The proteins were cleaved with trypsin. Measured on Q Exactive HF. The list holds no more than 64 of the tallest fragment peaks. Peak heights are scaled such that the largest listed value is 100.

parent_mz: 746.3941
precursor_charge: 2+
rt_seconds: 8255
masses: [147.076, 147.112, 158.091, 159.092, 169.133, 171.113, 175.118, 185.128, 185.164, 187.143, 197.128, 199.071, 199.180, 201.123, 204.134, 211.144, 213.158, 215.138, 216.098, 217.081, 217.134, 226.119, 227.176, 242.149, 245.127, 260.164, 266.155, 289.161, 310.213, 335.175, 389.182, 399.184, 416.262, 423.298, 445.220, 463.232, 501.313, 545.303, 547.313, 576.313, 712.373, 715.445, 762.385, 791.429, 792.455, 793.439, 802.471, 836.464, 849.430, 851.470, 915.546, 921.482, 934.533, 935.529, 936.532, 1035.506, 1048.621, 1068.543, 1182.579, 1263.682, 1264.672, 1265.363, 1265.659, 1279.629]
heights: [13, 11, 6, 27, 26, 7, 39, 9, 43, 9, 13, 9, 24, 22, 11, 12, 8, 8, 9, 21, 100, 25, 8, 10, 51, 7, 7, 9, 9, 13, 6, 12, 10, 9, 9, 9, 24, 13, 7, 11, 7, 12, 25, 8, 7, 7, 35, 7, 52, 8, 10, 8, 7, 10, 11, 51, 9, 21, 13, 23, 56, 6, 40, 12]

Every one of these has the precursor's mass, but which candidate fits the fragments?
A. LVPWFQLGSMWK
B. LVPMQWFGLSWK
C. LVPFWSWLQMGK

Answer: C (LVPFWSWLQMGK).

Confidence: confident, 99%
Annotation:
| m/z | ion |
|---|---|
| 147.11 | y1 |
| 204.13 | y2 |
| 335.18 | y3 |
| 463.23 | y4 |
| 576.31 | y5 |
| 762.39 | y6 |
| 849.43 | y7 |
| 1035.51 | y8 |
| 1182.58 | y9 |
| 1279.63 | y10 |
| 213.16 | b2 |
| 310.21 | b3 |
| 445.22 | y4-H2O |
| 712.37 | b6-H2O |
| 185.16 | a2 |
| 159.09 | Imm-W |